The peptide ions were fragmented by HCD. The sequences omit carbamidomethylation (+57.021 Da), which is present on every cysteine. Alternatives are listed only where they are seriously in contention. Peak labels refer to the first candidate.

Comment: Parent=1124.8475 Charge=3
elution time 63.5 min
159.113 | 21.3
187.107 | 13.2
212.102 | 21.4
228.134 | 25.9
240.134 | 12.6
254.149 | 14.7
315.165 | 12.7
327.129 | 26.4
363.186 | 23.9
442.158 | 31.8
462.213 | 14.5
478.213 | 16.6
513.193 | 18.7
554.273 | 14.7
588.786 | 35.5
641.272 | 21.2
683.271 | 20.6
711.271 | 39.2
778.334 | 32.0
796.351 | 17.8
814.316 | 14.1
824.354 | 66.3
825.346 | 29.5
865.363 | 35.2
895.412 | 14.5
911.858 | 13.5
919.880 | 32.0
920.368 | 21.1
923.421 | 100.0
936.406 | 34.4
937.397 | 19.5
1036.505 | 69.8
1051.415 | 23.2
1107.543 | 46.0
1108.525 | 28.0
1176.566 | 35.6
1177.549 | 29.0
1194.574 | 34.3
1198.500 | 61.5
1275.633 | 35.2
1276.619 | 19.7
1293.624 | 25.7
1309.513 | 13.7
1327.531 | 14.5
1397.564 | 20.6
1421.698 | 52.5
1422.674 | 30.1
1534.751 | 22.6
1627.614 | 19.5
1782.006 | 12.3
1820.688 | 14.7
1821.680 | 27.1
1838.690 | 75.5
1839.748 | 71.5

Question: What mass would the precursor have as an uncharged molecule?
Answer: 3371.521 Da; that is (m/z − 1.00728) times 3.

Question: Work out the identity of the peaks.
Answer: 363.186 = y3 | 478.213 = y4 | 641.272 = y5 | 778.334 = y6 | 865.363 = y7 | 936.406 = y8 | 1198.500 = y10 | 814.316 = y14^2 | 919.880 = y16^2 | 711.271 = b6 | 824.354 = b7 | 923.421 = b8 | 462.213 = b8^2 | 1036.505 = b9 | 1107.543 = b10 | 554.273 = b10^2 | 1194.574 = b11 | 1293.624 = b12 | 1421.698 = b13 | 1309.513 = y11-NH3 | 442.158 = b4-H2O | 1176.566 = b11-H2O | 1177.549 = b11-NH3 | 588.786 = b11-H2O^2 | 1275.633 = b12-H2O | 1276.619 = b12-NH3 | 683.271 = a6 | 796.351 = a7 | 159.113 = internal SV-CO | 187.107 = internal SV | 212.102 = internal PN | 228.134 = internal VQ | 315.165 = internal SVQ | 327.129 = internal PND | 513.193 = internal PNDDA

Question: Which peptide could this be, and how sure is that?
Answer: SDEQNHLVIASVQLPNDDAQFDASHYDSEK
Probability: 99%

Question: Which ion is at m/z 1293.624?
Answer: Identity of m/z 1293.624: b12 - the first 12 residues (SDEQNHLVIASV), charge 1+.

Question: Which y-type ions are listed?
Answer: y3, y4, y5, y6, y7, y8, y10, y14 and y16.